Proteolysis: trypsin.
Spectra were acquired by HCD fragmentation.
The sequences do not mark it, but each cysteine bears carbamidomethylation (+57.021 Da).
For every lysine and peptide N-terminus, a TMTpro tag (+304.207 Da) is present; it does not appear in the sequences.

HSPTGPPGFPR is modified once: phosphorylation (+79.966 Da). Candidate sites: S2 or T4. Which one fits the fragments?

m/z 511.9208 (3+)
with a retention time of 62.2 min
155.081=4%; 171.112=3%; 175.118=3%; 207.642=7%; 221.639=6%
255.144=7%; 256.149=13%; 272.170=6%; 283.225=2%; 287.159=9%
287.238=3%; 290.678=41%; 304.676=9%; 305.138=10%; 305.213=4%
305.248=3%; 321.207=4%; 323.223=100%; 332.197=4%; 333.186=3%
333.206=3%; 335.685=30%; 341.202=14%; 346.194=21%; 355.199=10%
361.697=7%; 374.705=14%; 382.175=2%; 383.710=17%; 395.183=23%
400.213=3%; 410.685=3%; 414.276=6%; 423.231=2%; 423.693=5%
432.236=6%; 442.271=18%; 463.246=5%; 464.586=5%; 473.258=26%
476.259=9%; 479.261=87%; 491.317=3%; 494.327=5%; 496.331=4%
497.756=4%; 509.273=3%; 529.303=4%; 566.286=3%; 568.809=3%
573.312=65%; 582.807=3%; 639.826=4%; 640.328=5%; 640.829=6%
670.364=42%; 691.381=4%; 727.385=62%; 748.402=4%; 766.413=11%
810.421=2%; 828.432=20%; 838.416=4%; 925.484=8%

The modified residue is S2: HS[Phospho]PTGPPGFPR. On the basis of b2 2+ at 305.138, y8 at 828.432 and y9 at 925.484, the site that fits is S2, not T4.

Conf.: 99%
Peak labels: 479.261 [prec-H3PO4 3+]; 573.312 [y5]; 727.385 [y7]; 670.364 [y6]; 335.685 [y6 2+]; 395.183 [b4-H2O 2+]; 828.432 [y8]; 442.271 [b1]; 383.710 [b5-H3PO4 2+]; 256.149 [b2-H3PO4 2+]; 766.413 [b5-H3PO4]; 355.199 [b4-H3PO4 2+]; 305.138 [b2 2+]; 287.159 [y5 2+]; 476.259 [y4]; 304.676 [b3-H3PO4 2+]; 925.484 [y9]; 255.144 [y2-NH3]; 221.639 [b1 2+]; 432.236 [b6-H3PO4 2+]; 272.170 [y2]; 414.276 [a1]; 463.246 [y9 2+]; 423.693 [b5-H2O 2+]; 497.756 [y10-H3PO4 2+]; 155.081 [int(GP)]; 305.213 [cleaved tag]; 509.273 [b8-H3PO4 2+]; 175.118 [y1]; 582.807 [b9-H3PO4 2+]; 810.421 [y8-H2O]